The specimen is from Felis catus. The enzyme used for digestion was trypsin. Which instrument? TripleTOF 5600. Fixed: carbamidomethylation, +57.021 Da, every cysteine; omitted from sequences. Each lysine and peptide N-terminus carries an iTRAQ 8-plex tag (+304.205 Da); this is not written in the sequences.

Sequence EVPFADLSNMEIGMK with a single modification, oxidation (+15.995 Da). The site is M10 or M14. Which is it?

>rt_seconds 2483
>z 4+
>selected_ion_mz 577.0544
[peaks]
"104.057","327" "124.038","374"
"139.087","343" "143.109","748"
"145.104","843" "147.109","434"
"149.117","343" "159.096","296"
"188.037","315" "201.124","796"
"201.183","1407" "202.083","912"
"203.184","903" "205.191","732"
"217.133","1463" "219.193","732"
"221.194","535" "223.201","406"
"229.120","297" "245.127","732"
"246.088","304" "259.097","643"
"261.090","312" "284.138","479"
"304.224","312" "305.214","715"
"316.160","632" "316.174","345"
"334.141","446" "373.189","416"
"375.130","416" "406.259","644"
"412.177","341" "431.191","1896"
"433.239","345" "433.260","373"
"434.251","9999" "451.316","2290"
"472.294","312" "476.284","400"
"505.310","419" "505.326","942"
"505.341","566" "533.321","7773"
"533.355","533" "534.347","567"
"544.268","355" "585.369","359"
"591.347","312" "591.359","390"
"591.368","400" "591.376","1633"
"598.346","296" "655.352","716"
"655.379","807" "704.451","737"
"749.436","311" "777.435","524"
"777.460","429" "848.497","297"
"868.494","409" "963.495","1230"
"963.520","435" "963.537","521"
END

The ions y(2) at 598.346 and y(3) at 655.379 fit M14 and not M10. With the modification at M14, the peptide reads EVPFADLSNMEIGM(+15.99)K.

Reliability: 98%
Ions assigned: 201.12 LS internal | 202.08 SN internal | 217.13 PF-CO internal | 245.13 PF internal | 246.09 NM internal | 261.09 ME internal | 305.21 tag ion | 334.14 FAD internal | 375.13 NME internal | 406.26 a(1) | 431.19 PFAD internal | 434.25 b(1) | 451.32 y(1) | 505.33 a(2) | 533.32 b(2) | 591.38 y(3)-CH4SO | 598.35 y(2) | 655.38 y(3) | 777.44 b(4) | 848.50 b(5) | 963.52 b(6)